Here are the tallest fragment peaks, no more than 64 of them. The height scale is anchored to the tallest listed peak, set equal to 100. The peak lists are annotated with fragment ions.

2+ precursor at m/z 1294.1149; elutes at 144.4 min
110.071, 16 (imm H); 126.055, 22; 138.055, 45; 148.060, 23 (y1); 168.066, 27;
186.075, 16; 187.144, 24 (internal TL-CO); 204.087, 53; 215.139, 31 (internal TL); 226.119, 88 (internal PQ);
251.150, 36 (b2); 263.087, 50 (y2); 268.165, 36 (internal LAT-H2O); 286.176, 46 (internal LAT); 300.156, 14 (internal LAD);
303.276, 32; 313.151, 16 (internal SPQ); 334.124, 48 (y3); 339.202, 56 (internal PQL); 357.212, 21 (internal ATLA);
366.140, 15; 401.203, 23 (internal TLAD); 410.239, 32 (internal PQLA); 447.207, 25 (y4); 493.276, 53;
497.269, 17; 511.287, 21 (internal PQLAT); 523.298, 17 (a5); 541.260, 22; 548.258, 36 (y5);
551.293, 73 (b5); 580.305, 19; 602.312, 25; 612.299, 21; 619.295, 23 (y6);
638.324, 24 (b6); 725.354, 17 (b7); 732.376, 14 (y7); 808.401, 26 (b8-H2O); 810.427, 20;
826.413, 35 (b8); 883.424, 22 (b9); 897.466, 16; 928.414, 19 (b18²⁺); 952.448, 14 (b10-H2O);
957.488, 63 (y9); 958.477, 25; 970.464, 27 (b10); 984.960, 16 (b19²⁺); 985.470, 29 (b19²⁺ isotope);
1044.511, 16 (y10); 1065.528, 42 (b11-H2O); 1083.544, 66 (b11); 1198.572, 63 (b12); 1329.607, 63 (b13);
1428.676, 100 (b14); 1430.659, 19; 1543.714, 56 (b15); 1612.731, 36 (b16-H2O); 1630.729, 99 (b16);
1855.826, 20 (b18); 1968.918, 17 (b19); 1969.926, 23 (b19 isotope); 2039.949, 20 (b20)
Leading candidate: HLSNVSSTGSIDMVDSPQLATLADE
Conf.: 99%
Precursor mass error: +1.3 ppm | Intensity explained: 79% | Cleavages seen: 20 of 24 | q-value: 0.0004 | Protein: Microtubule-associated protein tau (MAPT, P10636) | Residues: 724-748 | Residues whose order the peaks leave open: H1-L2, S3-V5, P17-Q18

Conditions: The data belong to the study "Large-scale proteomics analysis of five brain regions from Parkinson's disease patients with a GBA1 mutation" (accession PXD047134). Derived from Homo sapiens. Experimental condition: material: brain tissue; clinical group: idiopathic Parkinson's disease. Protease for the digest: trypsin. MS/MS on Q Exactive HF, fragmentation by HCD.